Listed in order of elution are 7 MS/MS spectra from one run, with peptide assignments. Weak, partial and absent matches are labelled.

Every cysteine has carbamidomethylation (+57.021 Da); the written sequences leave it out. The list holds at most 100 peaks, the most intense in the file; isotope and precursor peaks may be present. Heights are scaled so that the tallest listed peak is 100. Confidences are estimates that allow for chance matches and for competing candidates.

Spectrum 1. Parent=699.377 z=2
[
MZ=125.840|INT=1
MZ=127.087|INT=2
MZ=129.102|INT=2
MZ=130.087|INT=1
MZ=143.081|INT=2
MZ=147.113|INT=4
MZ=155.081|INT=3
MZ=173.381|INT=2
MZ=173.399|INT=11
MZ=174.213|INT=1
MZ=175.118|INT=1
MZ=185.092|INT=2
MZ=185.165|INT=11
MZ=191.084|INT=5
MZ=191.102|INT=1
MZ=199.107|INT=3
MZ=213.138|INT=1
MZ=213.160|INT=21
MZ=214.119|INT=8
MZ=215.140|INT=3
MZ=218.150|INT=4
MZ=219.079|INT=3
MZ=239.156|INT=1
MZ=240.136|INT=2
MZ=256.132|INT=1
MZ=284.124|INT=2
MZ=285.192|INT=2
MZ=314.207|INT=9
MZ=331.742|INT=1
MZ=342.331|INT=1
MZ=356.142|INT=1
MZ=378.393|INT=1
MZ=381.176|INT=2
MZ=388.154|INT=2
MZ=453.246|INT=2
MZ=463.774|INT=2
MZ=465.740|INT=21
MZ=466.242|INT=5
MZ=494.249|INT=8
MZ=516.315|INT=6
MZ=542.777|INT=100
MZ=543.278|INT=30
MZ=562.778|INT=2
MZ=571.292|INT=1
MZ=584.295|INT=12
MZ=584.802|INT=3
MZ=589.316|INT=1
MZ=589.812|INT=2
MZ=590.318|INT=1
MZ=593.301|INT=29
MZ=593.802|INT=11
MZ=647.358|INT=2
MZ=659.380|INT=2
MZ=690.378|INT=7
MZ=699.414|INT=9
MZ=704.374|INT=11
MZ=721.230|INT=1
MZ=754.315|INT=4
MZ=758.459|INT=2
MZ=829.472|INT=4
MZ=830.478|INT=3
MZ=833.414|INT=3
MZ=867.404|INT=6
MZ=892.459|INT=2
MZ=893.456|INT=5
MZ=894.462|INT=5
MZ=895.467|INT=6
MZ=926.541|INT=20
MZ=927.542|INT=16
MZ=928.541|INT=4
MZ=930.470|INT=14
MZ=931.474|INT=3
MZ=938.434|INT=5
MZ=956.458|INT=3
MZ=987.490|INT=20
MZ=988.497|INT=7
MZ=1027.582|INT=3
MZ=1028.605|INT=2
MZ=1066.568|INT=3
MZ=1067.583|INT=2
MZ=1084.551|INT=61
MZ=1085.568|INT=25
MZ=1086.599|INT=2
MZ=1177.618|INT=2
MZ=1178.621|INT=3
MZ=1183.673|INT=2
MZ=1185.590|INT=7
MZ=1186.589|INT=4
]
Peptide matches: {"VLTPGPEGMGGAIAK": 0.99}
Marked peaks: 542.777 y12++ | 1084.551 y12 | 543.278 y12++ 13C | 593.301 y13++ | 213.160 b2 | 465.740 y10++ | 987.490 y11 | 930.470 y10 | 584.295 y13-H2O++ | 185.165 a2 | 704.374 y8 | 593.802 y13++ 13C | 314.207 b3 | 494.249 y11++ | 988.497 y11 13C | 1185.590 y13 | 690.378 precursor-H2O++ | 516.315 y6 | 466.242 y10++ 13C | 147.113 y1 | 218.150 y2 | 1186.589 y13 13C | 584.802 y13-H2O++ 13C | 931.474 y10 13C | 833.414 y9 | 155.081 internal-PG | 199.107 internal-TP | 215.140 internal-LT | 381.176 internal-PGPE | 284.124 internal-GPE | 647.358 y7 | 129.102 y1-H2O | 127.087 internal-PG-CO | 130.087 y1-NH3 | 256.132 internal-TPG

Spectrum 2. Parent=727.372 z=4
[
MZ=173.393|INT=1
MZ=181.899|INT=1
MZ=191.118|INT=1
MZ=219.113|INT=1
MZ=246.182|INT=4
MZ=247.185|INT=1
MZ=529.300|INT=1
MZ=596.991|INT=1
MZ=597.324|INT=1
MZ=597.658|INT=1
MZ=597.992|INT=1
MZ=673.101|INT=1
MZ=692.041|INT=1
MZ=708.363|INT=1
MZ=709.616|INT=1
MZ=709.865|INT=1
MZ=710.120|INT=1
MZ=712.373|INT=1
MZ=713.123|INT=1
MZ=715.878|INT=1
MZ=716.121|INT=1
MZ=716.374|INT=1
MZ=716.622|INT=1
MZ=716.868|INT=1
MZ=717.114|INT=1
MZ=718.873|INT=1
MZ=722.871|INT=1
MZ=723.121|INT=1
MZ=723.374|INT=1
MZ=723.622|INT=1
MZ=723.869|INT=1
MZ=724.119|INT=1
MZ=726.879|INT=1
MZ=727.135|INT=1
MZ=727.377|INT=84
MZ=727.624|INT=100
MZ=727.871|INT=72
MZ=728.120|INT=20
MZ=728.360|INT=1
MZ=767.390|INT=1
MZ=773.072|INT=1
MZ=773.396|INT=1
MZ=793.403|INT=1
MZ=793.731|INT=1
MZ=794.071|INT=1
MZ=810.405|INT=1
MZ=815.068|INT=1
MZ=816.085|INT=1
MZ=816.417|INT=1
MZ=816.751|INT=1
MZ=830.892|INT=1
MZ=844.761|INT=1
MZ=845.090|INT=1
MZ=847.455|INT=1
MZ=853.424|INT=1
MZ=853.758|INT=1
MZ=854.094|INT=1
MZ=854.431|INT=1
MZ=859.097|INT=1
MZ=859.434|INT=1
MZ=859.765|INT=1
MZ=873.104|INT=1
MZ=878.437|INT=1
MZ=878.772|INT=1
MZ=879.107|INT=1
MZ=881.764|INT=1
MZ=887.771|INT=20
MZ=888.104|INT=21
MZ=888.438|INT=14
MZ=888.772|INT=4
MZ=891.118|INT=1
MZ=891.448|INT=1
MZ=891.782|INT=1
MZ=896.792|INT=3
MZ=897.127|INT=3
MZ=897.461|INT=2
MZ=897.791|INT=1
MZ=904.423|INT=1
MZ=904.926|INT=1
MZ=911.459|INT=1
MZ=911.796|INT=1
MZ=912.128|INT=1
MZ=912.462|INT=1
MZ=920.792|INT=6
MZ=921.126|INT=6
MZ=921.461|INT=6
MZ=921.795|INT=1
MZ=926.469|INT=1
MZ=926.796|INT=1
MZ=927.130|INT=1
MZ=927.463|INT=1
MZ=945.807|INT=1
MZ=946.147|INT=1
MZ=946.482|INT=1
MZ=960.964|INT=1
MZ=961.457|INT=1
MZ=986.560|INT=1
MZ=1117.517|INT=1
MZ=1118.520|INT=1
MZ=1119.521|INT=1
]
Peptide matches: {"AFLEENQ(+0.98)REQREEFLTSIRPGEVK": 0.35, "AFLEEN(+0.98)QREQREEFLTSIRPGEVK": 0.30, "AFLEENQREQ(+0.98)REEFLTSIRPGEVK": 0.25}
The peaks do not settle the modification site.
Marked peaks, assuming the first: 727.624 precursor++++ 13C | 727.377 precursor++++ | 727.871 precursor++++ 13C2 | 888.104 b22+++ 13C | 728.120 precursor++++ 13C3 | 887.771 b22+++ | 888.438 b22+++ 13C2 | 921.126 b23+++ 13C | 920.792 b23+++ | 921.461 b23+++ 13C2 | 246.182 y2 | 888.772 b22+++ 13C3 | 896.792 y22+++ | 897.127 y22+++ 13C | 897.461 y22+++ 13C2 | 723.121 precursor-NH3++++ | 723.374 precursor-NH3++++ 13C | 859.097 y21+++ | 597.324 y15+++ 13C | 921.795 b23+++ 13C3 | 723.622 precursor-NH3++++ 13C2 | 816.417 y20+++ 13C | 859.434 y21+++ 13C | 722.871 precursor-H2O++++ | 709.865 y23++++ 13C | 191.118 a2 | 859.765 y21+++ 13C2 | 793.731 b19+++ 13C | 904.423 b14++ | 709.616 y23++++ | 597.658 y15+++ 13C2 | 596.991 y15+++ | 247.185 y2 13C | 1118.520 b9 | 723.869 precursor-NH3++++ 13C3 | 897.791 y22+++ 13C3 | 219.113 b2 | 960.964 b15++ | 793.403 b19+++ | 961.457 b15++ 13C | 710.120 y23++++ 13C2 | 946.147 y23+++ 13C | 816.085 y20+++ | 945.807 y23+++ | 794.071 b19+++ 13C2 | 986.560 y9 | 692.041 y17+++ | 830.892 b13++ | 904.926 b14++ 13C | 816.751 y20+++ 13C2 | 845.090 b21+++ 13C | 946.482 y23+++ 13C2 | 1119.521 b9 13C | 597.992 y15+++ 13C3 | 844.761 b21+++ | 529.300 y5 | 773.072 y19+++

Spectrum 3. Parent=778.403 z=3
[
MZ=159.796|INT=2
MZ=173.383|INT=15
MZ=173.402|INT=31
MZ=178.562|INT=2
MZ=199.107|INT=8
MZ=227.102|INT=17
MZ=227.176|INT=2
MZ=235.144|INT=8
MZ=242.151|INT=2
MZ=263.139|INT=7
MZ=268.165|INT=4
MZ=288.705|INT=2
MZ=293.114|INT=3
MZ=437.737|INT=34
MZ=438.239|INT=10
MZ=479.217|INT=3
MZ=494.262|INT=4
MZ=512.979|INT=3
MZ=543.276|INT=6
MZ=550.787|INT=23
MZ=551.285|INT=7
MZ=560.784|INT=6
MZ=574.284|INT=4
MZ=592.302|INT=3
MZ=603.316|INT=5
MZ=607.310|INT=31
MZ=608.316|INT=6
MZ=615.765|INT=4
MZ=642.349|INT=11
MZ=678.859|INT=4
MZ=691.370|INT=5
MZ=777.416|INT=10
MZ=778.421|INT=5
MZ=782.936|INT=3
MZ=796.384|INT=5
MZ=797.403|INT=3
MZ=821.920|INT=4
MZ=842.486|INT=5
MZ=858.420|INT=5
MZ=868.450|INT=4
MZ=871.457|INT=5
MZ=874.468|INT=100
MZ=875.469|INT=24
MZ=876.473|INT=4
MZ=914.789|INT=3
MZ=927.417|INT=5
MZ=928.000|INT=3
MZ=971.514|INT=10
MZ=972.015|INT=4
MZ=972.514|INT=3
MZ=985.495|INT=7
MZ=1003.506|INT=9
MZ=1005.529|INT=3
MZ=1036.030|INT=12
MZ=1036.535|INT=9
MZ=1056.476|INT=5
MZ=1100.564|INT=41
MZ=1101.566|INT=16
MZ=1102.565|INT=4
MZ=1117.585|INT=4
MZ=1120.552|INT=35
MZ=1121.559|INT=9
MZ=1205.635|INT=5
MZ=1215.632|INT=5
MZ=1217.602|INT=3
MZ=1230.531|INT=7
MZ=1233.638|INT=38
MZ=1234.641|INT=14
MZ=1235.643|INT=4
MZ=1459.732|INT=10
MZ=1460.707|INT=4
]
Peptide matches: {"VYESIVKGEN(+0.98)IPEPGIPESFK": 0.99}
Marked peaks: 874.468 y8 | 1100.564 y10 | 1233.638 b11 | 1120.552 b10 | 437.737 y8++ | 607.310 y5 | 875.469 y8 13C | 550.787 y10++ | 227.102 internal-PE | 1101.566 y10 13C | 1234.641 b11 13C | 1036.030 y19++ | 438.239 y8++ 13C | 971.514 y18++ | 1459.732 b13 | 1121.559 b10 13C | 1036.535 y19++ 13C | 1003.506 y9 | 235.144 a2 | 199.107 internal-PE-CO | 985.495 y9-H2O | 551.285 y10++ 13C | 263.139 b2 | 560.784 b10++ | 608.316 y5 13C | 691.370 b6 | 1215.632 b11-H2O | 871.457 y16++ | 972.015 y18++ 13C | 876.473 y8 13C2 | 574.284 b5-H2O | 821.920 y15++ | 1102.565 y10 13C2 | 1235.643 b11 13C2 | 268.165 internal-PGI | 494.262 b9-H2O++ | 592.302 b5 | 972.514 y18++ 13C2 | 293.114 internal-YE | 1005.529 b9 | 928.000 y17++ | 479.217 b4

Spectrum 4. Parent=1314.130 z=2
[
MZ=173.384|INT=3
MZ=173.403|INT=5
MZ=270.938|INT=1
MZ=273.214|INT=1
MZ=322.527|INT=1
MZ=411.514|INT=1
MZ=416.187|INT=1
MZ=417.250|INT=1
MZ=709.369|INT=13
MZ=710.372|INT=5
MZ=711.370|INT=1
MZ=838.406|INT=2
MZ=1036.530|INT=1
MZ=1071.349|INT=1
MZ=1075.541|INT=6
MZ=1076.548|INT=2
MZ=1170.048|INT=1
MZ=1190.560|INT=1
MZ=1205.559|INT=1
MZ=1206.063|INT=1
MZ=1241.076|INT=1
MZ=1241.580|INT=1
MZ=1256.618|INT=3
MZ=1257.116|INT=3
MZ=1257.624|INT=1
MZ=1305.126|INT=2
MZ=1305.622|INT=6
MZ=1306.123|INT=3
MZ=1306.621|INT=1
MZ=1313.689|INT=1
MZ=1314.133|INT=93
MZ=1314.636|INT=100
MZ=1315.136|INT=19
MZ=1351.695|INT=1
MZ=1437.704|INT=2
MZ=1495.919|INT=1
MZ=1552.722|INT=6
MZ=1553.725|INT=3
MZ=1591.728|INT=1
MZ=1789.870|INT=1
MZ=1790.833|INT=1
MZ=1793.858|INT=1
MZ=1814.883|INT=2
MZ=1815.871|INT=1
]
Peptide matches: {"DSGRPLPDVVGQESN(+0.98)GLACAWQAAK": 0.90}
Marked peaks: 1314.636 precursor++ 13C | 1314.133 precursor++ | 1315.136 precursor++ 13C2 | 1552.722 b15 | 1075.541 y10 | 1305.622 precursor-NH3++ | 1306.123 precursor-NH3++ 13C | 1256.618 y24++ | 1553.725 b15 13C | 1257.116 y24++ 13C | 1305.126 precursor-H2O++ | 1076.548 y10 13C | 1437.704 b14 | 838.406 b8 | 1206.063 b23++ 13C | 1170.048 b22++ | 1306.621 precursor-NH3++ 13C2 | 1241.076 b24++ | 1789.870 y17 | 1205.559 b23++ | 1257.624 y24++ 13C2 | 1793.858 b18 | 1190.560 y11 | 1241.580 b24++ 13C | 1591.728 y15 | 417.250 y4 | 416.187 b4 | 1036.530 b10

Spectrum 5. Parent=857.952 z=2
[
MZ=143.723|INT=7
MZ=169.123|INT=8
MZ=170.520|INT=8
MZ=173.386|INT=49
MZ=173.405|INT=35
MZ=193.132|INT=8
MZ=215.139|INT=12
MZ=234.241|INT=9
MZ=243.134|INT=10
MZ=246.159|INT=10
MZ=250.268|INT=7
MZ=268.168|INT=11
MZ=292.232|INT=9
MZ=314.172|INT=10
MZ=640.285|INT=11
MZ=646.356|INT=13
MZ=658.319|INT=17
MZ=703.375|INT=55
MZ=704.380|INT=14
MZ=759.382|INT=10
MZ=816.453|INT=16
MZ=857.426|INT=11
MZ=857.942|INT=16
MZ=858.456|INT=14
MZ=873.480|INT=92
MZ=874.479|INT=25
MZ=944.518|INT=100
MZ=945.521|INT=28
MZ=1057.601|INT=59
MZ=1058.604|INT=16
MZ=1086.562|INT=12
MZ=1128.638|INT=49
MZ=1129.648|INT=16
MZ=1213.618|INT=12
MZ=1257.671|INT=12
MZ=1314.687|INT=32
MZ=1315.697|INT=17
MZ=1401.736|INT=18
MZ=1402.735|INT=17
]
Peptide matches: {"ELASGEALAGLGAVTQ(+0.98)AR": 0.95}
Marked peaks: 944.518 y10 | 873.480 y9 | 1057.601 y11 | 703.375 y7 | 1128.638 y12 | 945.521 y10 13C | 874.479 y9 13C | 1401.736 y15 | 1402.735 y15 13C | 1129.648 y12 13C | 1058.604 y11 13C | 816.453 y8 | 704.380 y7 13C | 646.356 y6 | 1257.671 y13 | 215.139 a2 | 243.134 b2 | 314.172 b3 | 246.159 y2

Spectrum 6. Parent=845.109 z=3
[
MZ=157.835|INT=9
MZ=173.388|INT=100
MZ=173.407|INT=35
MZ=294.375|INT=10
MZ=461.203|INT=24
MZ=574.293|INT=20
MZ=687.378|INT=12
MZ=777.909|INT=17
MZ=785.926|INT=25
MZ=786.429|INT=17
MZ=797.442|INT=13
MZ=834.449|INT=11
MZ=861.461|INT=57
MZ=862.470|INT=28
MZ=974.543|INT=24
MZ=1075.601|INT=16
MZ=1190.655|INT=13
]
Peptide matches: {"IW(+31.99)ELLFEPVNANTLGLM(+15.99)AQAVR": 0.40}
Marked peaks: 861.461 y8 | 862.470 y8 13C | 785.926 y15++ | 974.543 y9 | 461.203 b3 | 574.293 b4 | 786.429 y15++ 13C | 1075.601 y10 | 687.378 b5 | 834.449 b6

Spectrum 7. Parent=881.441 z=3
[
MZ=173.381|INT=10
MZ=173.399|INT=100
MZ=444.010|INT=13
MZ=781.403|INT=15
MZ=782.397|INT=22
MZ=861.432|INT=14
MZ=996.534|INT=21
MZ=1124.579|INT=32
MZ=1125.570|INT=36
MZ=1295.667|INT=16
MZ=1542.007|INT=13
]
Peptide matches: {"IEFASLEASANDVAVETITLQ(+0.98)YEK": 0.55}
Marked peaks: 1125.570 y9 | 782.397 y6 | 996.534 y8 | 1295.667 y11 | 861.432 b8

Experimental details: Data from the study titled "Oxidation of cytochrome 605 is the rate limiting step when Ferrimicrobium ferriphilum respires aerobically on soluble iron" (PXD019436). Sample from Ferrimicrobium acidiphilum DSM 19497. Recorded for this sample: run type: fraction series; strain: DSM 19497; material: cells; fraction: basic reverse phase fraction 09. Proteins were digested with trypsin. MS instrument: Orbitrap Fusion | fragmentation: HCD.